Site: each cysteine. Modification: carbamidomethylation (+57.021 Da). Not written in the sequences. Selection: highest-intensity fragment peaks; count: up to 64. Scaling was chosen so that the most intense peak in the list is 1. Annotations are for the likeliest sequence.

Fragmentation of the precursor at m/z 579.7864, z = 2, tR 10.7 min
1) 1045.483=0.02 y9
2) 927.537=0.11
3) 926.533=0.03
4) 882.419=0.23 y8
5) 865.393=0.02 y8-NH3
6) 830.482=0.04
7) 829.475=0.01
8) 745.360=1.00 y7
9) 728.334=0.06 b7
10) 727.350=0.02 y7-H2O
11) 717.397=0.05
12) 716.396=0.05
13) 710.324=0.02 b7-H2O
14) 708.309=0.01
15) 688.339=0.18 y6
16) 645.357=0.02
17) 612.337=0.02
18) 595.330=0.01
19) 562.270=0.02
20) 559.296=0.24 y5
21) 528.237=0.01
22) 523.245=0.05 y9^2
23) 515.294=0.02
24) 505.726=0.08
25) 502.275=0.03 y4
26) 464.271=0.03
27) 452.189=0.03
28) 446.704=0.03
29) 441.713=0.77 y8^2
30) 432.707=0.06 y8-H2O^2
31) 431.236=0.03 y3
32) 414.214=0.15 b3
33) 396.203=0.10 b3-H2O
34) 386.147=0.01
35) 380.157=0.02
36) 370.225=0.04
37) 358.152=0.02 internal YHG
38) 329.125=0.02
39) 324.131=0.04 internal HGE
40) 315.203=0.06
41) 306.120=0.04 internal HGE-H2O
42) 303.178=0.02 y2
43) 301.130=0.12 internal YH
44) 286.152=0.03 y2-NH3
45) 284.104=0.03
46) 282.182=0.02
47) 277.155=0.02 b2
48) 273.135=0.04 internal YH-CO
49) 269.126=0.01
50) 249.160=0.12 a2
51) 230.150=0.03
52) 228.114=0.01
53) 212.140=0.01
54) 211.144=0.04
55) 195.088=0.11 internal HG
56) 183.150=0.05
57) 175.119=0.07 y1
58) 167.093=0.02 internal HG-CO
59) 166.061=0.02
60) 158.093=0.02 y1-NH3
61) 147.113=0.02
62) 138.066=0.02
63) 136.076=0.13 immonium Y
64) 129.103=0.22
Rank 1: LYHGEGAQQR (near certain)
Formula: C49H75N17O16
Calculated monoisotopic mass: 1157.5578 Da
Backbone bonds with an ion: 9 of 9
Source protein: Exportin-1 (XPO1, O14980)
Precursor neutral mass: 1157.558 Da
Order taken from the database: none

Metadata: Material from Homo sapiens was analysed. Sample conditions: clinical group: histologically normal; time: adult; material: monocytes; extract: basic reversed-phase peptide fractionation; method: basic reversed-phase fractionation, LTQ Orbitrap Elite; fraction: 26. MS2 fragmentation method: HCD.